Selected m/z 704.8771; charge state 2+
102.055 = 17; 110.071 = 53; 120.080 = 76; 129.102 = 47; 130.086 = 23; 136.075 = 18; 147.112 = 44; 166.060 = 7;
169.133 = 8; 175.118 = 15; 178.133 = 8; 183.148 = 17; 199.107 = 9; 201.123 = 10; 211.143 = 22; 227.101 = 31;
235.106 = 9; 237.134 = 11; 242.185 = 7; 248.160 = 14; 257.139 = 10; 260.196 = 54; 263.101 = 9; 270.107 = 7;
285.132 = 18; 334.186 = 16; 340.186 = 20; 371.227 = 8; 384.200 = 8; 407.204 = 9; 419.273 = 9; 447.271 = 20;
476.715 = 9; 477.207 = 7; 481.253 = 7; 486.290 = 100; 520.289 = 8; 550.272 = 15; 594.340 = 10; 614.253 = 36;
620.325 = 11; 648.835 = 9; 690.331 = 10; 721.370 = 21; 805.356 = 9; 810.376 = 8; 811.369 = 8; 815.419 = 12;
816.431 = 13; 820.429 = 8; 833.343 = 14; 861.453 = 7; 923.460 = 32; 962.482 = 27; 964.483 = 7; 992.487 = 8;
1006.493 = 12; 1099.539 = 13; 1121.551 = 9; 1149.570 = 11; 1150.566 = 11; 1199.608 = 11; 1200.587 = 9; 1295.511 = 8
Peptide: LPVHFVDDPELK
Est. probability: 99%
Close rivals: n/a
Modified residues: none
Elemental formula: C66H101N15O19
Intensity explained: 66%
Bond coverage: 7 of 11
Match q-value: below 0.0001
Measured neutral mass: 1407.740 Da
Matched peaks: Imm-E 102.06 | Imm-H 110.07 | Imm-F 120.08 | y1-H2O+ 129.10 | y1-NH3+ 130.09 | y1+ 147.11 | a2+ 183.15 | internal-PE-CO 199.11 | b2+ 211.14 | internal-PE 227.10 | internal-VH 237.13 | y2-H2O+ 242.19 | internal-HF-CO 257.14 | y2+ 260.20 | internal-HF 285.13 | internal-PVH 334.19 | internal-PEL 340.19 | y3-H2O+ 371.23 | internal-VHF 384.20 | a4+ 419.27 | b4+ 447.27 | internal-PVHF 481.25 | y4+ 486.29 | y9++ 550.27 | b5+ 594.34 | y7+ 815.42 | b8+ 923.46 | y8+ 962.48 | y9+ 1099.54

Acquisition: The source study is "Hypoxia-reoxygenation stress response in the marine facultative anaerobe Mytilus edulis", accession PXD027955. Material from Mytilus edulis was analysed. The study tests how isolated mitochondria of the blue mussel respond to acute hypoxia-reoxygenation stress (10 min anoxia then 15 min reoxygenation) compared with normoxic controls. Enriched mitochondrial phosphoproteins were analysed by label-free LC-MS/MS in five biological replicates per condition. Conditions of this sample: material: digestive gland mitochondria; extract: phosphoprotein enrichment; treatment: hypoxia-reoxygenation (10 min anoxia, 15 min reoxygenation). The digest was prepared with trypsin. The spectra were recorded on Q Exactive.